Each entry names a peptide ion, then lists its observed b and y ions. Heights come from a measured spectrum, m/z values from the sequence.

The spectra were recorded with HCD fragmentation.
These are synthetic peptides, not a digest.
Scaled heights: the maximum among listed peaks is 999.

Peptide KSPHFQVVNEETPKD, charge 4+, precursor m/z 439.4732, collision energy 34
mz:134.04 ab:132 y1,
mz:157.10 ab:8 b3(2+),
mz:180.10 ab:82 y3(2+),
mz:216.13 ab:66 b2,
mz:225.63 ab:13 b4(2+),
mz:230.62 ab:58 y4(2+),
mz:262.14 ab:492 y2,
mz:299.16 ab:36 b5(2+),
mz:313.19 ab:26 b3,
mz:359.19 ab:999 y3,
mz:363.19 ab:722 b6(2+),
mz:412.72 ab:818 b7(2+),
mz:450.25 ab:122 b4,
mz:460.24 ab:511 y4,
mz:462.26 ab:273 b8(2+),
mz:519.28 ab:234 b9(2+),
mz:583.80 ab:91 b10(2+),
mz:589.28 ab:71 y5,
mz:648.32 ab:10 b11(2+),
mz:718.33 ab:26 y6,
mz:725.37 ab:138 b6,
mz:824.44 ab:140 b7,
mz:832.37 ab:13 y7,
mz:923.51 ab:71 b8,
mz:1037.55 ab:28 b9

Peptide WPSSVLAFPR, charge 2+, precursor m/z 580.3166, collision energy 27
mz:175.12 ab:31 y1,
mz:272.17 ab:151 y2,
mz:284.14 ab:210 b2,
mz:302.18 ab:7 y5(2+),
mz:351.72 ab:7 y6(2+),
mz:371.17 ab:90 b3,
mz:419.24 ab:258 y3,
mz:458.20 ab:28 b4,
mz:487.28 ab:999 y9(2+),
mz:490.28 ab:448 y4,
mz:557.27 ab:49 b5,
mz:603.36 ab:678 y5,
mz:670.36 ab:24 b6,
mz:702.43 ab:203 y6,
mz:741.39 ab:18 b7,
mz:789.46 ab:580 y7,
mz:876.49 ab:807 y8,
mz:888.46 ab:14 b8,
mz:973.55 ab:939 y9

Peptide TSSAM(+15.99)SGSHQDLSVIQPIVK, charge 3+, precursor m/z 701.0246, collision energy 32
mz:147.11 ab:198 y1,
mz:189.09 ab:451 b2,
mz:246.18 ab:287 y2,
mz:276.12 ab:29 b3,
mz:347.16 ab:42 b4,
mz:359.27 ab:27 y3,
mz:398.77 ab:26 y7(2+),
mz:456.32 ab:999 y4,
mz:553.21 ab:37 b11(2+),
mz:584.38 ab:195 y5,
mz:688.90 ab:124 y12(2+),
mz:697.46 ab:413 y6,
mz:760.93 ab:126 y14(2+),
mz:796.53 ab:170 y7,
mz:804.44 ab:285 y15(2+),
mz:877.96 ab:229 y16(2+),
mz:883.56 ab:450 y8,
mz:913.48 ab:178 y17(2+),
mz:956.99 ab:399 y18(2+),
mz:996.65 ab:109 y9,
mz:1000.51 ab:35 y19(2+),
mz:1105.42 ab:32 b11,
mz:1111.67 ab:145 y10,
mz:1239.73 ab:96 y11

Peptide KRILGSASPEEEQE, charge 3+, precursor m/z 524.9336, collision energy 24
mz:148.06 ab:667 y1,
mz:276.12 ab:152 y2,
mz:407.25 ab:117 b8(2+),
mz:455.78 ab:38 b9(2+),
mz:520.30 ab:603 b10(2+),
mz:584.82 ab:907 b11(2+),
mz:649.34 ab:999 b12(2+),
mz:713.37 ab:807 b13(2+),
mz:813.49 ab:72 b8

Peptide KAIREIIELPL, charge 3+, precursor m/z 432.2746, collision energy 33
mz:132.10 ab:37 y1,
mz:200.14 ab:7 b2,
mz:229.15 ab:999 y2,
mz:235.17 ab:2 b4(2+),
mz:299.69 ab:29 b5(2+),
mz:313.22 ab:5 b3,
mz:342.24 ab:163 y3,
mz:356.23 ab:157 b6(2+),
mz:412.77 ab:195 b7(2+),
mz:469.32 ab:15 b4,
mz:477.29 ab:470 b8(2+),
mz:533.83 ab:129 b9(2+),
mz:584.37 ab:3 y5,
mz:598.37 ab:22 b5,
mz:697.45 ab:5 y6,
mz:711.45 ab:74 b6,
mz:824.54 ab:62 b7,
mz:826.49 ab:17 y7,
mz:953.58 ab:260 b8,
mz:1066.66 ab:4 b9

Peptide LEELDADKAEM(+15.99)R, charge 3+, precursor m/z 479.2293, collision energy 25
mz:175.12 ab:7 y1,
mz:243.13 ab:261 b2,
mz:261.62 ab:3 y4(2+),
mz:322.15 ab:29 y2,
mz:325.67 ab:17 y5(2+),
mz:372.18 ab:42 b3,
mz:383.18 ab:13 y6(2+),
mz:418.70 ab:67 y7(2+),
mz:451.20 ab:15 y3,
mz:457.73 ab:1 b8(2+),
mz:476.21 ab:127 y8(2+),
mz:485.26 ab:5 b4,
mz:493.25 ab:1 b9(2+),
mz:522.23 ab:40 y4,
mz:532.76 ab:184 y9(2+),
mz:557.77 ab:1 b10(2+),
mz:597.28 ab:999 y10(2+),
mz:600.29 ab:7 b5,
mz:650.33 ab:24 y5,
mz:661.80 ab:600 y11(2+),
mz:671.32 ab:1 b6,
mz:765.36 ab:16 y6,
mz:786.35 ab:3 b7,
mz:836.39 ab:13 y7,
mz:951.42 ab:19 y8,
mz:1064.50 ab:3 y9